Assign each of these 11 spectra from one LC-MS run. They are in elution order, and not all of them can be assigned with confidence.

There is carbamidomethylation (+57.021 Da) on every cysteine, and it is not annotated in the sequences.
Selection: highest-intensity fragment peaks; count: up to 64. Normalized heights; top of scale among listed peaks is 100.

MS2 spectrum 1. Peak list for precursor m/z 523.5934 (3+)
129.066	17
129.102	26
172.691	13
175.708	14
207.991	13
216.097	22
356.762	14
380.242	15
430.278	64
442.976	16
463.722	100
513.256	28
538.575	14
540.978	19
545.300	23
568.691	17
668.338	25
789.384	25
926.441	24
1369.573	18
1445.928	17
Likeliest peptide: TNQTVVHEDN(+0.98)AAIR
Estimated probability: 0.90
Could also be: none
Formula: C64H105N21O25
Calculated monoisotopic mass: 1567.7590 Da
Bond coverage: 6 of 13
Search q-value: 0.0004
Observed mass: 1567.758 Da
Residues whose order the peaks leave open: T1-N2, Q3-V5, E8-D9, A11-R14
Peak annotations: 463.722 y8²⁺, 430.278 y4, 513.256 y9²⁺, 789.384 y7, 668.338 y12-H2O²⁺, 926.441 y8, 545.300 y5, 216.097 b2

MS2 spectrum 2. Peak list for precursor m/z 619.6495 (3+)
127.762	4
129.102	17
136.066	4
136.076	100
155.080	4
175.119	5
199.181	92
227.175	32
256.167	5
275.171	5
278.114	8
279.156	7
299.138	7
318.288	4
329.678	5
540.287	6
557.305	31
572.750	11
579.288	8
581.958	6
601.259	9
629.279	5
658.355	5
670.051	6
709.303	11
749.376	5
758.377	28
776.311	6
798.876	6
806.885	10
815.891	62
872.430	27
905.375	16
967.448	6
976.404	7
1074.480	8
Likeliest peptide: LLDGTYKVDTATPANQK, carrying a sodium ion in place of a proton (+21.982 Da) at an undetermined site
Estimated probability: 0.40
Could also be: none of these (confidence 0.60)
Observed mass: 1855.927 Da
Peak annotations: 136.076 immonium Y, 199.181 a2, 815.891 y15²⁺, 227.175 b2, 557.305 y5, 758.377 y14²⁺, 872.430 y16²⁺, 129.102 y1-H2O, 806.885 y15-H2O²⁺, 279.156 y5²⁺, 967.448 y9, 581.958 y16³⁺, 275.171 y2, 658.355 y6, 329.678 y6²⁺, 749.376 y14-H2O²⁺

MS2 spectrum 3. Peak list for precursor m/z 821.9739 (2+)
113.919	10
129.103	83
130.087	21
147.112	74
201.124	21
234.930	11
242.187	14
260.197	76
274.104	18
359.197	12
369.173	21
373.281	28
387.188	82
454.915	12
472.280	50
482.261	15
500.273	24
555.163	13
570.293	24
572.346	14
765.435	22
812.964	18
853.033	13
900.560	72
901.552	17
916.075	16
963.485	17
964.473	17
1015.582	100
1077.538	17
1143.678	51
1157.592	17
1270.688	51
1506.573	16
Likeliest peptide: LSEGIKN(+0.98)GVGNSILIK
Estimated probability: 0.90
Could also be: none
Formula: C72H127N19O24
Calculated monoisotopic mass: 1641.9301 Da
Bond coverage: 10 of 15
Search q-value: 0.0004
Observed mass: 1641.933 Da
Residues whose order the peaks leave open: E3-G4, G8-S12
Peak annotations: 1015.582 y10, 129.103 y1-H2O, 387.188 b4, 260.197 y2, 147.112 y1, 900.560 y9, 1270.688 b13, 1143.678 y11, 472.280 a5, 373.281 y3, 500.273 b5, 570.293 b12-H2O²⁺, 765.435 y15²⁺, 201.124 b2, 369.173 b4-H2O, 130.087 y1-NH3, 812.964 p-H2O²⁺, 274.104 internal SEG, 1157.592 b12, 482.261 b5-H2O, 242.187 y2-H2O, 572.346 y11²⁺, 359.197 a4

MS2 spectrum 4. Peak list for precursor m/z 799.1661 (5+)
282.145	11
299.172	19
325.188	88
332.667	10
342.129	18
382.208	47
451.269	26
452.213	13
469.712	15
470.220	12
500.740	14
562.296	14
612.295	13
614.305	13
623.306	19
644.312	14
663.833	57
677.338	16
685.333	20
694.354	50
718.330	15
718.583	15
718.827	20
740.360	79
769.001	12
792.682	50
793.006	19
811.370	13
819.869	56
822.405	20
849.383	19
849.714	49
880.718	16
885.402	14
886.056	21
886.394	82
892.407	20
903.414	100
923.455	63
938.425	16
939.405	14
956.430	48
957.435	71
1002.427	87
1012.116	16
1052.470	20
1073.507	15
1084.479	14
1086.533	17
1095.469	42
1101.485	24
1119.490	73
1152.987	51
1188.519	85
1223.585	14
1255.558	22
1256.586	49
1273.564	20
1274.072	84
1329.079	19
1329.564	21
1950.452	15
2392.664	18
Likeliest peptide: ESPEDKQAAYPVQGIADSVSYDHYDHYTQAGDLYR at M+3
Estimated probability: 0.90
Could also be: none
Formula: C175H250N46O62
Calculated monoisotopic mass: 3987.7824 Da
Bond coverage: 16 of 34
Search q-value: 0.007
Observed mass: 3990.794 Da (M+3 peak)
Residues whose order the peaks leave open: E1-A8, P11-Q13, G14-I15, S18-V19, S20-D22, H23-D25, G31-D32, L33-R35
Peak annotations: 325.188 internal PVQ, 1002.427 y16²⁺, 1188.519 y20²⁺, 1274.072 y22²⁺+i, 1119.490 b10, 957.435 y25³⁺, 923.455 y8, 819.869 y13²⁺, 1152.987 y19²⁺, 792.682 y20³⁺, 694.354 y6, 849.714 y22³⁺+i, 956.430 b9, 382.208 internal PVQG, 1095.469 y18²⁺, 451.269 y3, 1101.485 b10-H2O, 1273.564 y22²⁺, 822.405 y7, 849.383 y22³⁺, 623.306 y5, 299.172 internal QGI, 1329.079 y23-NH3²⁺, 342.129 internal PED, 1086.533 y9, 677.338 y6-NH3, 938.425 b9-H2O, 469.712 b9-H2O²⁺, 1223.585 y10, 885.402 b8, 939.405 b9-NH3, 811.370 y13-NH3²⁺, 612.295 y10²⁺, 769.001 y19³⁺

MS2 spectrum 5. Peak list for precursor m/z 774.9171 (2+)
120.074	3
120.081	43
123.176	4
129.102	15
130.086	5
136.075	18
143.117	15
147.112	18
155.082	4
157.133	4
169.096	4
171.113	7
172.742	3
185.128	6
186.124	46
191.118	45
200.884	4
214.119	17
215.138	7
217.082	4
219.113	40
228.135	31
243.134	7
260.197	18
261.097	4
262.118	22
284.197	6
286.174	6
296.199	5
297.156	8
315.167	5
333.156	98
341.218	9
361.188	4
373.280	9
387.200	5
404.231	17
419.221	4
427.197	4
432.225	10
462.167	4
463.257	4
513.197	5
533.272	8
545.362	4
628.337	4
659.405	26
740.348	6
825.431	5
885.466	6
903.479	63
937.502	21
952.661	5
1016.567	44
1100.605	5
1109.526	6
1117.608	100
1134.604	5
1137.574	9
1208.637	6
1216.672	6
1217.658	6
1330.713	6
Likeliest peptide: AFNVTLEN(+0.98)NTALLK
Estimated probability: 0.95
Could also be: none
Formula: C69H113N17O23
Calculated monoisotopic mass: 1547.8195 Da
Bond coverage: 10 of 13
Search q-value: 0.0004
Observed mass: 1547.820 Da
Residues whose order the peaks leave open: A1-F2, E7-N8, T10-A11
Peak annotations: 1117.608 y10, 333.156 b3, 903.479 y8, 186.124 internal NV-CO, 191.118 a2, 1016.567 y9, 120.081 immonium F, 219.113 b2, 659.405 y6, 262.118 internal FN, 147.112 y1, 260.197 y2, 214.119 internal NV, 404.231 a4, 129.102 y1-H2O, 432.225 b4, 373.280 y3, 297.156 internal NVT-H2O, 533.272 b5, 215.138 internal TL, 243.134 internal LE, 185.128 internal AL, 885.466 y8-H2O, 1330.713 y12, 1216.672 y11, 286.174 internal TAL, 315.167 internal NVT, 130.086 y1-NH3, 545.362 y5, 628.337 b6-H2O, 361.188 internal FNV, 157.133 internal AL-CO

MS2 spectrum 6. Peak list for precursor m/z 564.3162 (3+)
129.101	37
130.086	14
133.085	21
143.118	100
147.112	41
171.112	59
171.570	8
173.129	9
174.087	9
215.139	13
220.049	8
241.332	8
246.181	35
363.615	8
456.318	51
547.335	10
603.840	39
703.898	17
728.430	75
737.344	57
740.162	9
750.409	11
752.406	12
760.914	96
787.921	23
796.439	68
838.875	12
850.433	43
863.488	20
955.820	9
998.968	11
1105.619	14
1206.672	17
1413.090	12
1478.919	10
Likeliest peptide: VANSITELIGNTPIVK with a sodium ion in place of a proton (+21.982 Da) (unlocalised)
Estimated probability: 0.90
Could also be: none
Observed mass: 1689.927 Da
Peak annotations: 143.118 a2, 760.914 y14²⁺, 728.430 y7, 796.439 y15²⁺, 171.112 b2, 737.344 b7, 456.318 y4, 850.433 b8, 147.112 y1, 603.840 y11²⁺, 129.101 y1-H2O, 246.181 y2, 787.921 y15-NH3²⁺, 703.898 y13²⁺, 1206.672 y11, 130.086 y1-NH3, 1105.619 y10, 215.139 internal IT, 752.406 y14-NH3²⁺

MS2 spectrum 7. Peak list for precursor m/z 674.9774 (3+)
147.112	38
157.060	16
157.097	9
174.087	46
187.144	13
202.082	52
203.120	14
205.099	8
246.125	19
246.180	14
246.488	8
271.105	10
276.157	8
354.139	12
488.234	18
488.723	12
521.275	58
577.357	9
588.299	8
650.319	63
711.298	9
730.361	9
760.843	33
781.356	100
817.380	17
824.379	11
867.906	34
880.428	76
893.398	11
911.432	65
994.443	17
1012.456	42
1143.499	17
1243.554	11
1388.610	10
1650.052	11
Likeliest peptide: NSSTIDALSTMVMEGSMVK plus a sodium ion in place of a proton (+21.982 Da), site not determined
Estimated probability: 0.90
Could also be: none
Observed mass: 2021.910 Da
Peak annotations: 781.356 y7, 880.428 y8, 911.432 y17²⁺, 650.319 y6, 521.275 y5, 202.082 b2, 174.087 a2, 1012.456 b10, 147.112 y1, 867.906 y16²⁺, 760.843 y14²⁺, 817.380 y15²⁺, 994.443 b10-H2O, 1143.499 b11, 246.180 y2, 893.398 b9-H2O, 824.379 b8, 271.105 b3-H2O, 711.298 b7

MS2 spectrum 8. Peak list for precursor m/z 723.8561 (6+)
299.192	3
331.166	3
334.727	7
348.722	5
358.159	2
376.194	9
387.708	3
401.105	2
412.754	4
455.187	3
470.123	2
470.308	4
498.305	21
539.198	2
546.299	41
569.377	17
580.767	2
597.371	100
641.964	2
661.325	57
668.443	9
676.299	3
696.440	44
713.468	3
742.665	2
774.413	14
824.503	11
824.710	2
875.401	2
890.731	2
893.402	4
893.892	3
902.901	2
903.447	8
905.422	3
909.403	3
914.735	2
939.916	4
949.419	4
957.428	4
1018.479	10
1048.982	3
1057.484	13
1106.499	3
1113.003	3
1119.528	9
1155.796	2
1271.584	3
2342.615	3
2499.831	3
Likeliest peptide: VRELVVQAGNTGTQDKATDLQSIQDEISALTDEIDGISNR with a calcium ion in place of two protons (+37.947 Da); the site is not settled
Estimated probability: 0.40
Could also be: none of these (confidence 0.60)
Observed mass: 4337.093 Da
Peak annotations: 597.371 b5, 661.325 y6, 696.440 b6, 546.299 y5, 498.305 b4, 569.377 a5, 774.413 y7, 1057.484 y19²⁺, 824.503 b7, 1018.479 y9, 376.194 y3, 1119.528 y10, 668.443 a6, 903.447 y8, 348.722 b6²⁺, 412.754 b7²⁺, 893.402 y16²⁺, 957.428 y17²⁺, 470.308 a4, 299.192 b5²⁺, 1113.003 y20-NH3²⁺, 331.166 y6²⁺, 387.708 y7²⁺, 358.159 internal DEI

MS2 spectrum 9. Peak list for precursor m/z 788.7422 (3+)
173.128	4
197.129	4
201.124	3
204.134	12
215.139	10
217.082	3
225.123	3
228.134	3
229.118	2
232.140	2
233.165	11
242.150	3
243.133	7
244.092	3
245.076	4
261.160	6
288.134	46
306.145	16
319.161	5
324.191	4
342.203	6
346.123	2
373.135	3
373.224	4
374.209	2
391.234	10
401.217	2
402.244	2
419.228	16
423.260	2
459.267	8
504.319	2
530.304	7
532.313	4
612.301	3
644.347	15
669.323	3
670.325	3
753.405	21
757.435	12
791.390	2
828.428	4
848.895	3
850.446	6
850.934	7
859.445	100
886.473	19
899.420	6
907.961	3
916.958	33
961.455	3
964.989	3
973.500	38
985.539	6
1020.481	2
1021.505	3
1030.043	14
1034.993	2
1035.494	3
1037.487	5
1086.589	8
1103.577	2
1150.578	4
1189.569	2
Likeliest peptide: GTFIIDPDGVIQTVEINAGGIGR with a sodium ion in place of a proton (+21.982 Da) (unlocalised)
Estimated probability: 0.90
Could also be: none
Observed mass: 2363.205 Da
Peak annotations: 859.445 y17²⁺, 288.134 b3-H2O, 973.500 y19²⁺, 916.958 y18²⁺, 886.473 y9, 419.228 b4, 306.145 b3, 644.347 y7, 1030.043 y20²⁺, 757.435 y8, 233.165 internal FI-CO, 391.234 a4, 215.139 internal EI-CO, 459.267 y5, 1086.589 y11, 850.934 y17-NH3²⁺, 243.133 internal EI, 530.304 y6, 985.539 y10, 342.203 internal IID, 261.160 internal FI, 850.446 y17-H2O²⁺, 1037.487 b10, 1150.578 b11, 173.128 internal TV-CO, 532.313 b5, 964.989 y19-NH3²⁺, 225.123 internal EI-H2O, 228.134 internal IN, 907.961 y18-H2O²⁺, 242.150 internal IQ, 201.124 internal TV, 232.140 y2, 401.217 b4-H2O, 229.118 internal ID, 504.319 a5, 402.244 y4, 1103.577 y21²⁺

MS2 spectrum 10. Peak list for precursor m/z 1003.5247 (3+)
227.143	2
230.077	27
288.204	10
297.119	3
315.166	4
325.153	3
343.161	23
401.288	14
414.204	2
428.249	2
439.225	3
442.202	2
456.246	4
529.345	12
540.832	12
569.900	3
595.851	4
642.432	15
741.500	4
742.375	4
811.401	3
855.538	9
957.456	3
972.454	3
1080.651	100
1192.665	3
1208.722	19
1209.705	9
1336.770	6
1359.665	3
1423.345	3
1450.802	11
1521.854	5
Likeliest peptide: N(+0.98)NILSQASQAM(+15.99)LAQANQQPQNVLQLLR
Estimated probability: 0.60
Could also be: NN(+0.98)ILSQASQAM(+15.99)LAQANQQPQNVLQLLR (confidence 0.40)
The doubt is over which residue is modified.
Observed mass: 3007.552 Da
Peak annotations, taking the likeliest candidate: 1080.651 y9, 230.077 b2, 343.161 b3, 1208.722 y10, 642.432 y5, 401.288 y3, 529.345 y4, 540.832 y9²⁺, 1450.802 y12, 288.204 y2, 855.538 y7, 1336.770 y11, 1521.854 y13, 742.375 b7, 456.246 b4, 741.500 y6, 315.166 a3, 811.401 b8-H2O, 957.456 b9, 325.153 b3-H2O, 1359.665 b13, 439.225 b4-NH3, 442.202 internal QANQ, 428.249 a4

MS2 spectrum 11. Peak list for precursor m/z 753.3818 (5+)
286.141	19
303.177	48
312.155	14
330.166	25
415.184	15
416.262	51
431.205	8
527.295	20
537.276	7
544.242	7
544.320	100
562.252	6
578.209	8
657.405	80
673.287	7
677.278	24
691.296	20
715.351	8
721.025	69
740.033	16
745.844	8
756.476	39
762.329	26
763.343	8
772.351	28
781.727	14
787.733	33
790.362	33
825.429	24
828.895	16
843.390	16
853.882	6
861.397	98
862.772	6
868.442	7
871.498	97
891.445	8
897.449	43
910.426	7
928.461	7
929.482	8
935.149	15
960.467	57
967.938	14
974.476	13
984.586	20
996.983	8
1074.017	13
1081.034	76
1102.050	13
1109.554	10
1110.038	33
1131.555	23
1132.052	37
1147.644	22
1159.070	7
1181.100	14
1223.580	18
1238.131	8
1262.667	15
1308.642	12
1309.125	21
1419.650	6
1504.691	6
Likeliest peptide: VADEFDLAVISEIVTPAHIEEALDYIDVIQIGAR plus a calcium ion in place of two protons (+37.947 Da), site not determined
Estimated probability: 0.90
Could also be: none
Observed mass: 3761.873 Da
Peak annotations: 544.320 y5, 861.397 b8, 871.498 y8, 657.405 y6, 1081.034 y19²⁺, 721.025 y19³⁺, 960.467 b9, 416.262 y4, 303.177 y3, 897.449 y24³⁺, 756.476 y7, 1132.052 y20²⁺+i, 790.362 b7, 787.733 y21³⁺, 772.351 b7-H2O, 330.166 internal ISE, 677.278 b6, 825.429 y22³⁺, 1131.555 y20²⁺, 1147.644 y10, 984.586 y9, 527.295 y5-NH3, 286.141 b3, 843.390 b8-H2O, 415.184 b4, 935.149 y25³⁺, 1262.667 y11, 1181.100 y21²⁺, 312.155 internal ISE-H2O, 1308.642 b24²⁺, 996.983 y17²⁺, 928.461 y16²⁺, 868.442 y23³⁺, 544.242 b5-H2O, 562.252 b5

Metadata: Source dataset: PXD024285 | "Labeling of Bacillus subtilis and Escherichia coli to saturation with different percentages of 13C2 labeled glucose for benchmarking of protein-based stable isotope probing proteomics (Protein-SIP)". Species in the dataset: Escherichia coli and Bacillus subtilis subsp. subtilis 6051-HGW. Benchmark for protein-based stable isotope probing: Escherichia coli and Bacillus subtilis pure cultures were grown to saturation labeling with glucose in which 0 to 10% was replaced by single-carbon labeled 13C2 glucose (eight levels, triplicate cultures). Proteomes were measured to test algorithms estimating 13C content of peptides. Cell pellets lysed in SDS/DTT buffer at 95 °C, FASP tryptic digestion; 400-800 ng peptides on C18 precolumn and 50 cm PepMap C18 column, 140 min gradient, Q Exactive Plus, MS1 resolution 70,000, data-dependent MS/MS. Conditions of this sample: strain: ATCC 6051; material: cells; medium: Bacillus minimal medium with glucose; treatment: glucose-2-13C labeling; dose: 0% 13C2 glucose (natural abundance). For digestion, trypsin was used. The measurements used Q Exactive Plus as the mass spectrometer and HCD for fragmentation.